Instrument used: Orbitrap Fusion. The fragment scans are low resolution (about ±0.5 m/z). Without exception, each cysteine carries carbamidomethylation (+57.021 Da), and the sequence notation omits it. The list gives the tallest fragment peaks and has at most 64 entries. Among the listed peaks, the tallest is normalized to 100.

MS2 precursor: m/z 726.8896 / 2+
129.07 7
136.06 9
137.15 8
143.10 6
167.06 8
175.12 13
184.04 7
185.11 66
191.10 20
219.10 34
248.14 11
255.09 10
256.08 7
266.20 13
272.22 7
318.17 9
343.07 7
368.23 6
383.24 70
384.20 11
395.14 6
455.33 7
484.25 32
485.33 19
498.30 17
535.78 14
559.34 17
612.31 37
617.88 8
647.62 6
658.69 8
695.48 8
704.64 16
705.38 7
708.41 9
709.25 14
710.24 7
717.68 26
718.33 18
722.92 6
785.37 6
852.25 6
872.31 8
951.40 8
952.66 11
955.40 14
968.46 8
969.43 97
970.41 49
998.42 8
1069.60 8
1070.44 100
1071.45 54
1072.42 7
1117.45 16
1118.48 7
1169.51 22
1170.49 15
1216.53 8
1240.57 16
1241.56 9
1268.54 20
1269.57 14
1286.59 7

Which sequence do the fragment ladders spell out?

The precursor has m/z 726.8896 and charge 2+, which gives a neutral mass of 1451.765 Da.

The y series is read from the C-terminus and starts from water plus a proton (19.018):
y 185.11: +166.09 = residues not identified by this step
y 383.24: +198.13 = a mass that would fit P + T, or V + V
y 498.30: +115.06 = D
y 785.37: +287.07 = a mass that would fit M + R, or T + W
y 872.31: +86.94 = S
y 969.43: +97.12 = P
From the final y ion to the whole peptide (MH+): 483.34 = residues not identified by this step

The b series goes from the N-terminus, and its starting value is a proton (1.007):
b2 219.10: +218.09 = a mass that would fit A + F, or A + M(+15.99), or M + S
b3 318.17: +99.07 = V
b 484.25: +166.08 = residues not identified by this step
b 955.40: +471.15 = residues not identified by this step
b 1070.44: +115.04 = D
b 1169.51: +99.07 = V
b 1268.54: +99.03 = V
Remainder from the last b ion to MH+ minus water: 166.22 = residues not identified by this step

These steps get as far as [218.09 Da]V[166.08 Da]PS[287.07 Da]DVV[166.09 Da], leaving the gaps open.

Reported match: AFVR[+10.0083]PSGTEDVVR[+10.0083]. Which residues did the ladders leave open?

218.09 Da is AF, whose residues add up to 218.106.
166.08 Da is R[+10.0083], whose residues add up to 166.109.
287.07 Da is GTE, whose residues add up to 287.112.
166.09 Da is R[+10.0083], whose residues add up to 166.109.
The peptide's calculated mass is 1451.764 Da.

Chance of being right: 99%
Annotation: 1070.44 [b10] | 969.43 [y9] | 383.24 [y3] | 185.11 [y1] | 1071.45 [b10 isotope] | 970.41 [y9 isotope] | 219.10 [b2] | 484.25 [b4] | 717.68 [precursor-H2O++] | 1169.51 [b11] | 191.10 [a2] | 1268.54 [b12] | 559.34 [y10-H2O++] | 498.30 [y4] | 1240.57 [a12] | 1117.45 [y10-H2O] | 1170.49 [b11 isotope] | 535.78 [b10++] | 955.40 [b9] | 1269.57 [b12 isotope] | 266.20 [y2-H2O] | 384.20 [y3 isotope] | 318.17 [b3] | 708.41 [b7-NH3] | 1216.53 [y11-H2O] | 951.40 [y9-H2O] | 167.06 [y1-H2O] | 617.88 [y11++] | 872.31 [y8] | 785.37 [y7]